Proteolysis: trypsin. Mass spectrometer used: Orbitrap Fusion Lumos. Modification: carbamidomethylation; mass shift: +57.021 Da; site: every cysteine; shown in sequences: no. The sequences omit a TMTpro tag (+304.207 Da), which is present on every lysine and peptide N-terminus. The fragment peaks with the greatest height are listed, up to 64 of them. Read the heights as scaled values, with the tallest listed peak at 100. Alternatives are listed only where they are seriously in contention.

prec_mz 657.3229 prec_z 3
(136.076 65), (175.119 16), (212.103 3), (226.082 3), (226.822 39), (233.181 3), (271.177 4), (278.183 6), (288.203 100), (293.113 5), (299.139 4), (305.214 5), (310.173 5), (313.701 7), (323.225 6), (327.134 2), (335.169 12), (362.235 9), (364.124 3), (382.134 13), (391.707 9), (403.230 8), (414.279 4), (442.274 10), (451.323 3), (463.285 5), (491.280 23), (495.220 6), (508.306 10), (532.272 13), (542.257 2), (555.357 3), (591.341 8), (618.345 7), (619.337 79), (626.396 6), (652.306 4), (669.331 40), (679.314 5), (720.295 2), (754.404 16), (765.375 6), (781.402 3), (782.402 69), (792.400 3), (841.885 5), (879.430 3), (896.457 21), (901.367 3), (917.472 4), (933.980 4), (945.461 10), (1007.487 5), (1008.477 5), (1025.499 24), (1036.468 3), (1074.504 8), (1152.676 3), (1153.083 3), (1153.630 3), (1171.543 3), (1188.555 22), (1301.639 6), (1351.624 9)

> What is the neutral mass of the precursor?
First m/z − 1.00728, then × 3: 1968.947 Da.

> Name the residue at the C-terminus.
Residue: arginine (R).

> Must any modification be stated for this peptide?
Reportable modification: yes; deamidation on Q2.

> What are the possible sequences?
GQ(deam)QYYENLHEDIR
Reliability: firm, 98%
Next best: none found

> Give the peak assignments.
136.076 imm(Y)
175.119 y1
271.177 y2-NH3
288.203 y2
293.113 int. YE
299.139 int. YY-CO
305.214 tag ion
327.134 int. YY
335.169 y5 2+
362.235 b1
364.124 int. HED-H2O
382.134 int. HED
391.707 y6 2+
403.230 y3
463.285 a2
491.280 b2
495.220 int. LHED
532.272 y4
591.341 a3
619.337 b3
652.306 y5-NH3
669.331 y5
754.404 a4
765.375 b4-NH3
782.402 b4
841.885 b11 2+
879.430 y7-NH3
896.457 y7
917.472 a5
945.461 b5
1007.487 y8-H2O
1008.477 y8-NH3
1025.499 y8
1074.504 b6
1188.555 b7
1301.639 b8
1351.624 y10

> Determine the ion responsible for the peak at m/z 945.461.
At m/z 945.461 the ion is b5, which denotes the first 5 residues (GQQYY), charge 1+.